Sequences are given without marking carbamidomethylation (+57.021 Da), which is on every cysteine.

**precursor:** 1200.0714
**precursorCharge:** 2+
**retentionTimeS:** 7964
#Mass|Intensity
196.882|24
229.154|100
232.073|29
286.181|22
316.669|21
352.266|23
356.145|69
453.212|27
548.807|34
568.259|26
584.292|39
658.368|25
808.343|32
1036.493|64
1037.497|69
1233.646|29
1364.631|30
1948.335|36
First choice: MLAPDPDPNGELLPGSPNPEEPI
Confidence: toss-up
Neutral mass: 2398.128 Da
Fragment matches: 229.154 [y2], 356.145 [int(PEE)], 453.212 [int(PGSPN)], 584.292 [y5], 1036.493 [y10], 1037.497 [y10 13C]

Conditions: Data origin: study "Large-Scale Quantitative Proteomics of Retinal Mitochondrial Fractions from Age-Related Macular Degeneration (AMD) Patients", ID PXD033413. Species of origin: Homo sapiens. The sample: material: retinal pigment epithelium, organelle-enriched fraction; clinical group: early AMD (Minnesota Grading System stage 2). Enzyme used for proteolysis: trypsin. Spectra from Orbitrap Fusion Lumos.